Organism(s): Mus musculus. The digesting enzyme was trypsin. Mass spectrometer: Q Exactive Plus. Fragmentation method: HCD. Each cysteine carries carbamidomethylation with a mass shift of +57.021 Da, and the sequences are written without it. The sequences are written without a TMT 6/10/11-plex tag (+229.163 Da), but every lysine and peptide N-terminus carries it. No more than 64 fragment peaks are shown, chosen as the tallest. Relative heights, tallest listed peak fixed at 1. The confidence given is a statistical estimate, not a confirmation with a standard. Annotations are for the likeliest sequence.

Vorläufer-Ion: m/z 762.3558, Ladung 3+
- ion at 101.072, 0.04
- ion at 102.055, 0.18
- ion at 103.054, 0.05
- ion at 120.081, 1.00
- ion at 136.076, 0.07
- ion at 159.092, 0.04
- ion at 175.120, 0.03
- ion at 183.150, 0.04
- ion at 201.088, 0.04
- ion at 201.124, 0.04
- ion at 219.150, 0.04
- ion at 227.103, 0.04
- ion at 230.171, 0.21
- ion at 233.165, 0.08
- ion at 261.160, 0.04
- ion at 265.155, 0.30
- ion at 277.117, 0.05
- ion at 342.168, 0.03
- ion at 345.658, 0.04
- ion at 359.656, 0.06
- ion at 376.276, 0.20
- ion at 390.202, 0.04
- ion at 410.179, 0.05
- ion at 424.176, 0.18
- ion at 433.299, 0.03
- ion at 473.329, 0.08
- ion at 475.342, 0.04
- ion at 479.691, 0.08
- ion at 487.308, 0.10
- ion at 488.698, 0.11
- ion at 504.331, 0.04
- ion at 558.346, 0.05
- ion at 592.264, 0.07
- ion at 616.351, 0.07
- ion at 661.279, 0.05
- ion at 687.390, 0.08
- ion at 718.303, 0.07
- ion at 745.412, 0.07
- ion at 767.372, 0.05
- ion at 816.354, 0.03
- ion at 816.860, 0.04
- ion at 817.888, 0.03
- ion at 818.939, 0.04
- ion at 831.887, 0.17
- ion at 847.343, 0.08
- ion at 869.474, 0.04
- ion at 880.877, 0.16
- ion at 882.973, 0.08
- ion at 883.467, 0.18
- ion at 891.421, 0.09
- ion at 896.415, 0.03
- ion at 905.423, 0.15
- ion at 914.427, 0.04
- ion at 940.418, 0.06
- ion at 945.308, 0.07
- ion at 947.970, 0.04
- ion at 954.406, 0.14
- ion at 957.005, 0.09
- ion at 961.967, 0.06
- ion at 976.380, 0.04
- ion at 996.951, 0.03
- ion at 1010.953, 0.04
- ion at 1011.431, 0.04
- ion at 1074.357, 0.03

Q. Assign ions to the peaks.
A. y2 265.155; b1 390.202; b3 592.264; b6 945.308; b7 1074.357; b10++ 816.354; b11++ 880.877; b12++ 954.406; b13++ 1010.953; y13-NH3++ 896.415; b4-H3PO4 661.279; b5-H3PO4 718.303; b6-H3PO4 847.343; b7-H3PO4 976.380; b10-H3PO4++ 767.372; b11-H3PO4++ 831.887; b12-H3PO4++ 905.423; b13-H3PO4++ 961.967; int EA 201.088; int FI-CO 233.165; int FI 261.160; int EF 277.117; int EK 487.308; int AEK 558.346; int EKE 616.351; int EAEK 687.390; imm. E 102.055; imm. F 120.081; tag ion 230.171; b10++ iso1 816.860

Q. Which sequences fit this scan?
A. CSDS(ph)GEEAEKEFIFV
Confidence: 0.95
Alternatives: none in contention

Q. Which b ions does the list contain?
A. b1, b3, b6, b7, b10, b11, b12 and b13.

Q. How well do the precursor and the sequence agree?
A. The computed m/z is 762.3532; the error is therefore +3.5 ppm.